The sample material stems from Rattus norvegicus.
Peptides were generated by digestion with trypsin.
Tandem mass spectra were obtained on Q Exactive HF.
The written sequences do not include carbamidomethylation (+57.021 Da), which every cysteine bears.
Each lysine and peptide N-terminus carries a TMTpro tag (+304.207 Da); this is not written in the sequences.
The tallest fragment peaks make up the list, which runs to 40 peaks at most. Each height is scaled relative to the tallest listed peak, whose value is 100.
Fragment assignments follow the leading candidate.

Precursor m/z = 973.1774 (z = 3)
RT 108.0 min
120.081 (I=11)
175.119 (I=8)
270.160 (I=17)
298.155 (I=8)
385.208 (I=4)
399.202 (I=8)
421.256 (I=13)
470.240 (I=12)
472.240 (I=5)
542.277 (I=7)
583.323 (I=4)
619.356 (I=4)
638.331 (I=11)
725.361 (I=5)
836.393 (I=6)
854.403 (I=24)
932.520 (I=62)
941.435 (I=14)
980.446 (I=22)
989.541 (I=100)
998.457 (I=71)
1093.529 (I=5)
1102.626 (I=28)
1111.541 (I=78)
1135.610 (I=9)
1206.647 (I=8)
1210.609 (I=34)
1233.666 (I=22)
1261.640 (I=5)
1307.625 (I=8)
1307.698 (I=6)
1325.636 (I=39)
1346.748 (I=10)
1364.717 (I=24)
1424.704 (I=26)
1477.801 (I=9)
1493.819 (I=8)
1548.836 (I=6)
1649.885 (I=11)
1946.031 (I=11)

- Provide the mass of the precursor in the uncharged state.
  2916.510 Da, obtained as 3 × (m/z − 1.00728).

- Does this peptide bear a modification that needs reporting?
  Yes. Mods: oxidation on M2.

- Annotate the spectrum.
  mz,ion
175.119,y1
421.256,y3
932.520,y8
989.541,y9
1102.626,y10
1233.666,y11
1346.748,y12
1493.819,y13
638.331,b2
725.361,b3
854.403,b4
941.435,b5
998.457,b6
1111.541,b7
1210.609,b8
1325.636,b9
1424.704,b10
836.393,b4-18
980.446,b6-18
1093.529,b7-18
1261.640,b9-64
1307.625,b9-18
385.208,int. GIVD
120.081,immonium F

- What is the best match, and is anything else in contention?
  WM[Oxidation]SESGIVDVFLMLGPSVLDVFR [99%]

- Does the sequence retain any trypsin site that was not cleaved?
  No, none.

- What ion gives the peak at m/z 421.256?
  The ion y3 accounts for m/z 421.256: the last 3 residues (VFR), charge 1+.

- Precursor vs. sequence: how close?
  The calculated m/z comes out at 973.1769, for an error of +0.5 ppm.